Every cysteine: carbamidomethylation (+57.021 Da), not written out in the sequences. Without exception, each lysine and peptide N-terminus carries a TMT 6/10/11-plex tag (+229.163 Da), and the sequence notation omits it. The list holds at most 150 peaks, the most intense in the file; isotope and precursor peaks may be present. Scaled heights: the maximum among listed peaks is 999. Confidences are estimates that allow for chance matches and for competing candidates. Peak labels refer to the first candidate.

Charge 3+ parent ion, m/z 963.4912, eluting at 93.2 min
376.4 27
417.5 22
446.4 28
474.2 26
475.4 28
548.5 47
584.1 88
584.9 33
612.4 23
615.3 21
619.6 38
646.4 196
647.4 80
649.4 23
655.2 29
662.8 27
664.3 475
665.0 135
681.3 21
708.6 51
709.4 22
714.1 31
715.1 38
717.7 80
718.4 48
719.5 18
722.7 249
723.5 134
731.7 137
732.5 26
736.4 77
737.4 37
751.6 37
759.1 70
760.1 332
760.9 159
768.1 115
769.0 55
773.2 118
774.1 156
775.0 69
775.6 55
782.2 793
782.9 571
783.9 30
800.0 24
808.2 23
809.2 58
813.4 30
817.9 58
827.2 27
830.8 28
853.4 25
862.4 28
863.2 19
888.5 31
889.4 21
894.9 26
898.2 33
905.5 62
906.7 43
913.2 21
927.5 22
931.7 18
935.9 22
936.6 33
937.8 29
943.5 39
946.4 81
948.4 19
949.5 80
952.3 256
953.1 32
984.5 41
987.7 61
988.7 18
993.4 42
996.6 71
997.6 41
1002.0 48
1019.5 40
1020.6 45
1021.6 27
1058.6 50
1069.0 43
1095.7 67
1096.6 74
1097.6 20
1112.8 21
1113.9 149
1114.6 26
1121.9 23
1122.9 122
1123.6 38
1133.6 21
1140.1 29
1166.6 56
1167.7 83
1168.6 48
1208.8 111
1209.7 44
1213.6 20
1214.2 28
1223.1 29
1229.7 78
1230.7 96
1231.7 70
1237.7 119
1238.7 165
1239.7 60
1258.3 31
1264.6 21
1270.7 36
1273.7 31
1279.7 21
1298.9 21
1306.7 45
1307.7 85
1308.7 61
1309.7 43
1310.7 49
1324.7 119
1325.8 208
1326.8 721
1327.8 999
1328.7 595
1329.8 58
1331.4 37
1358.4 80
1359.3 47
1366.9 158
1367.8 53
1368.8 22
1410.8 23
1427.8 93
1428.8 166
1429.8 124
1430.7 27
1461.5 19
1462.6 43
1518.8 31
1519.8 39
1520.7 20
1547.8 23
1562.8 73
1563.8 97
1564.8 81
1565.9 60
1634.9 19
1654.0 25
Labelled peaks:
* 782.2 = b14^2
* 1326.8 = y13
* 782.9 = y15^2
* 664.3 = y13^2
* 722.7 = b13-H2O^2
* 646.4 = y6
* 774.1 = y15-H2O^2
* 731.7 = b13^2
* 1324.7 = b12
* 1237.7 = b11
* 773.2 = b14-H2O^2
* 1427.8 = y14
* 647.4 = y6 iso1
* 1229.7 = y12
* 736.4 = b6
* 1562.8 = b14
* 996.6 = b8
* 1095.7 = b9
* 905.5 = y9
* 1166.6 = b10
* 997.6 = b8 iso1
* 1019.5 = y10
* 737.4 = b6 iso1
* 446.4 = y4
* 649.4 = b5
Best match: GSTSSSPYVAASHTPPINGSDSILGTR
Match probability: 0.99
Chemical formula: C120[13C]4H199N34[15N]O44
Monoisotopic mass: 2887.4515 Da
Precursor error: +0.1 ppm
Bond coverage: 14 of 26
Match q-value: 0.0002
From protein: Transcription factor 12 (TCF12, Q99081)
Protein positions: 300-326
Taxon: Homo sapiens
Precursor neutral mass: 2887.452 Da
Order not fixed by the main ion series: G1-S5, P7-Y8, P16-I17, G19-D21, S22-I23, L24-R27

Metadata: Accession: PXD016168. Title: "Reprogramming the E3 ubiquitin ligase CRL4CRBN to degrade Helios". Sample origin: Homo sapiens. The sample: run type: fraction series; strain: Jurkat; material: cells; health: T-cell acute lymphoblastic leukemia cell line; time: 4 hours; tmt channels: vehicle (DMSO) x3, ALV1 1 µM, ALV2 1 µM; fraction: 24. Proteolysis: trypsin. MS/MS on Orbitrap Fusion Lumos, fragmentation by CID. Fragment tolerance: 0.5 m/z.